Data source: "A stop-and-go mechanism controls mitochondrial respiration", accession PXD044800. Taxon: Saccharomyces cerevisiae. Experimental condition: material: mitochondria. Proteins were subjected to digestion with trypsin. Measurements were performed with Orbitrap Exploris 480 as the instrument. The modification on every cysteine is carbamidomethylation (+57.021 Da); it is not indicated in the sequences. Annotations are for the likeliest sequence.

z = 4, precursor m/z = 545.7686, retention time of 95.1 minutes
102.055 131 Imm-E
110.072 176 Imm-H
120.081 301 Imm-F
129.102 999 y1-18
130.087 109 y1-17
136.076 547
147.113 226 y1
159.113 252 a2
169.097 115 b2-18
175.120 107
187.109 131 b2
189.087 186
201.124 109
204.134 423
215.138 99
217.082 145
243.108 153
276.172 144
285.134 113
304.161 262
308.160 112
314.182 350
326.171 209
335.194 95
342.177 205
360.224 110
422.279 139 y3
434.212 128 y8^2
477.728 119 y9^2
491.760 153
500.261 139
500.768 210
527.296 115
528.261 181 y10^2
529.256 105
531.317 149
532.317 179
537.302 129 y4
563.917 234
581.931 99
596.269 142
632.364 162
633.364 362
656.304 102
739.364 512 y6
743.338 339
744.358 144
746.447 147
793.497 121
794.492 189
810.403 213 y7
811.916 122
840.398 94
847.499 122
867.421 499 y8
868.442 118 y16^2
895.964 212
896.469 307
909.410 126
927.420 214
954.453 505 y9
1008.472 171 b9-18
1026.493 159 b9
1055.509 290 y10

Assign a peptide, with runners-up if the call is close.
VSEELHFPSVTSGASDDFKK
Chance of being right: 0.99

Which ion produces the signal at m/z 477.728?
The ion y9^2 accounts for m/z 477.728: the last 9 residues (SGASDDFKK), charge 2+.

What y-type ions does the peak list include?
y1, y3, y4, y6, y7, y8, y9, y10 and y16.